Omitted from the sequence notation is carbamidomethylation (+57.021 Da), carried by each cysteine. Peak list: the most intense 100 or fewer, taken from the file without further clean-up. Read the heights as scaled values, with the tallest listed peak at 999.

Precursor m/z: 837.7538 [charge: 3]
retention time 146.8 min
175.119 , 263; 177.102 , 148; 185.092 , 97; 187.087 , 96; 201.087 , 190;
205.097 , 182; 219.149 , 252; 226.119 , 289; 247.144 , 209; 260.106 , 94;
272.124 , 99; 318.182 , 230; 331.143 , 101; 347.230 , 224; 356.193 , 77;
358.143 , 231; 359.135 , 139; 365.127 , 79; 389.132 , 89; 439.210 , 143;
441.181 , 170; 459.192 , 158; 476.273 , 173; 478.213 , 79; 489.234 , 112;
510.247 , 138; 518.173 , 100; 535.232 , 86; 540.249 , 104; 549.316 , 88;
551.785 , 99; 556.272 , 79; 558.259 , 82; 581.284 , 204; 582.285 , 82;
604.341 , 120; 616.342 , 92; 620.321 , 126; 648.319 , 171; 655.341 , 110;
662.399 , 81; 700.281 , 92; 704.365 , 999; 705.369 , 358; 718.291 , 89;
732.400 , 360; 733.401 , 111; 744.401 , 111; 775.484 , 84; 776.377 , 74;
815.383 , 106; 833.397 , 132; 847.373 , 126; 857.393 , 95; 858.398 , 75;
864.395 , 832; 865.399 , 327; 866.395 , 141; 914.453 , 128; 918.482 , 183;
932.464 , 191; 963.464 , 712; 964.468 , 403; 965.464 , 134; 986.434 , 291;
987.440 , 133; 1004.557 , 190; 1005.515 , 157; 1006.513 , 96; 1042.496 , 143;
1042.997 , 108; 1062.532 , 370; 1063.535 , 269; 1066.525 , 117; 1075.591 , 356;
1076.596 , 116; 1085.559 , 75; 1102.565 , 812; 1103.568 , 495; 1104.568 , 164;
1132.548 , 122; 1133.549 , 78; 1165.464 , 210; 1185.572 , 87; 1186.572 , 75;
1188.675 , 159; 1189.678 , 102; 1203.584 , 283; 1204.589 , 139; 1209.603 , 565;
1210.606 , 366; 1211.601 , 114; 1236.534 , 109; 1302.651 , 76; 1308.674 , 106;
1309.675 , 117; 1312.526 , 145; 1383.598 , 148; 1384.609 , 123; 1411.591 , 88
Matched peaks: 347.230 y3 | 476.273 y4 | 704.365 y6 | 864.395 y7 | 963.464 y8 | 1062.532 y9 | 1209.603 y10 | 1308.674 y11 | 205.097 b2 | 318.182 b3 | 478.213 b4 | 535.232 b5 | 648.319 b6 | 776.377 b8 | 833.397 b9 | 932.464 b10 | 1132.548 b12 | 1203.584 b13 | 1302.651 b14 | 847.373 y7-NH3 | 187.087 b2-H2O | 815.383 b9-H2O | 914.453 b10-H2O | 1185.572 b13-H2O | 177.102 a2 | 620.321 a6 | 201.087 internal AE | 219.149 internal VF-CO | 247.144 internal VF | 260.106 internal VC | 272.124 internal AEA | 331.143 internal LCG | 358.143 internal PME | 389.132 internal CPM | 459.192 internal PMET | 518.173 internal CPME | 558.259 internal PMETV | 705.369 y6 isotope | 865.399 y7 isotope | 964.468 y8 isotope | 965.464 y8 2nd isotope | 1063.535 y9 isotope | 1133.549 b12 isotope | 1186.572 b13-H2O isotope | 1204.589 b13 isotope | 1210.606 y10 isotope | 1211.601 y10 2nd isotope | 1309.675 y11 isotope
Peptide: GFLCGLGAGVAEAVFVVCPMETVK
Posterior probability: 99%
Other candidates: none in contention
Elemental formula: C112H179N27O32S3
Monoisotopic mass: 2510.2372 Da
Matched intensity: 56%
Observed mass: 2510.240 Da
Order not shown by the fragments: G1-F2, G7-A8, A11-E12, P19-M20, T22-K24

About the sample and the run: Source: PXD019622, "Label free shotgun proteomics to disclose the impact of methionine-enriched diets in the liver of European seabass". Species: Dicentrarchus labrax. Sample conditions: material: liver; time: 85 days of feeding. Protease for the digest: trypsin. The spectra were recorded on Q Exactive.